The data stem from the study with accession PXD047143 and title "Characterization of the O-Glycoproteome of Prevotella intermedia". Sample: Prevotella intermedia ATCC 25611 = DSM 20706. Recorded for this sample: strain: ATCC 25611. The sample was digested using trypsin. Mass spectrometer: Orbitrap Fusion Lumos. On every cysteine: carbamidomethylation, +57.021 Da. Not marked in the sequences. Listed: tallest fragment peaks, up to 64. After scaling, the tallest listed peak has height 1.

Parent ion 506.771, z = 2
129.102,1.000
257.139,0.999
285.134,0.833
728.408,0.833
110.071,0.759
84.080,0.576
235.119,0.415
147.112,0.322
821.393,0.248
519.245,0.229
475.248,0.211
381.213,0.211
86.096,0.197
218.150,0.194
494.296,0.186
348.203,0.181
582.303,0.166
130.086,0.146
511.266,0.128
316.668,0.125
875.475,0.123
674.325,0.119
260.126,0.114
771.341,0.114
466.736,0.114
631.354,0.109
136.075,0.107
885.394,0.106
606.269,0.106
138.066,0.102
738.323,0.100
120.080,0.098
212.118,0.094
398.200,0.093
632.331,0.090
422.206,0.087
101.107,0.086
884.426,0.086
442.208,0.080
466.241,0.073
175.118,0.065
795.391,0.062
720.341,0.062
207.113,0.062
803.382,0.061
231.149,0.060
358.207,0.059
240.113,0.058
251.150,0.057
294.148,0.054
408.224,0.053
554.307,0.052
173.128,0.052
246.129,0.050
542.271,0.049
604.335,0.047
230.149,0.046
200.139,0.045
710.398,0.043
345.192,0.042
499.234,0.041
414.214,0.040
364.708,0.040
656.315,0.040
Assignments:
147.112	y1 +K
218.150	y2 +A
381.213	y3 +Y
494.296	y4 +I
631.354	y5 +H
728.408	y6 +P
364.708	y6²⁺
875.475	y7 +F
285.134	b2 +HF
519.245	b4 +PH
260.126	b4²⁺
632.331	b5 +I
316.668	b5²⁺
795.391	b6 +Y
398.200	b6²⁺
129.102	y1-H2O
130.086	y1-NH3
200.139	y2-H2O
257.139	a2
604.335	a5
235.119	internal-PH
251.150	internal-HI
348.203	internal-PHI
414.214	internal-HIY
511.266	internal-PHIY
582.303	internal-PHIYA
84.080	K-NH3 immonium
86.096	L/I immonium
101.107	K immonium
110.071	H immonium
120.080	F immonium
136.075	Y immonium
Proposed peptide: HFPHIYAK (prob. 99%)
PTMs: none
Chemical formula: C50H69N13O10
Explained intensity: 77%
Order not fixed by the main ion series: none